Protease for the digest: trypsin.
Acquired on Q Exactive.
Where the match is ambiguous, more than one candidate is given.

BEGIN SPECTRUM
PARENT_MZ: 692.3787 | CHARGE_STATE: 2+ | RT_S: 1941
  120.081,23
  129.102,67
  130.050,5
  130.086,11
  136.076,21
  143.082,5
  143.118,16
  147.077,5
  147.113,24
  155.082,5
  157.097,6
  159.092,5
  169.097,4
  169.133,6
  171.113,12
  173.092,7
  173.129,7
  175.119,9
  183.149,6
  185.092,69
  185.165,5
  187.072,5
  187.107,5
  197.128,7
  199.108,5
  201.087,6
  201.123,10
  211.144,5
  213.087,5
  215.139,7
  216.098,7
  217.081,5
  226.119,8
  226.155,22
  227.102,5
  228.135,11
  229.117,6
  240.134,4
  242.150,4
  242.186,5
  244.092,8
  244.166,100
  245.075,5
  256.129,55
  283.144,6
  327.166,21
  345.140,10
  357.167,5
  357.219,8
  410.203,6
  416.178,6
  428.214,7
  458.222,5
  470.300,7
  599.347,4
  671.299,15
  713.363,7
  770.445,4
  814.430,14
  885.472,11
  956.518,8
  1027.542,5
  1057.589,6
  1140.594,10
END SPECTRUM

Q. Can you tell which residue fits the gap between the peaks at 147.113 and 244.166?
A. Measured gap 97.053 versus residue mass 97.053: a match to proline (P).

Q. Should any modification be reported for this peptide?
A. Yes. To report: acetylation on the N-terminus.

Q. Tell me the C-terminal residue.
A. Lysine (K).

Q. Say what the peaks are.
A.
129.10: y1-H2O
130.09: y1-NH3
143.08: int(AA)
147.11: y1
155.08: int(AT-H2O)
157.10: a2
173.09: int(AT)
185.09: b2
201.12: int(LD-CO)
213.09: int(DP)
216.10: int(TN)
226.16: y2-H2O
228.14: a3
229.12: int(LD)
242.19: int(LK)
244.09: int(NE)
244.17: y2
256.13: b3
327.17: b4
345.14: int(TNE)
410.20: b5-H2O
416.18: int(ATNE)
428.21: b5
458.22: int(TNEL)
470.30: int(LKLD)
671.30: b7
1057.59: y9
1140.59: b11

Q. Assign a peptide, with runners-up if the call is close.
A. [+42.0106]-AAAATNELKLDPK
Chance of being right: 0.99
Not ruled out: -

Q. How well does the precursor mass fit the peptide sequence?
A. Compared with the calculated m/z (692.3775), the error amounts to +1.7 ppm.

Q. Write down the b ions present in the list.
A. b2, b3, b4, b5, b7 and b11.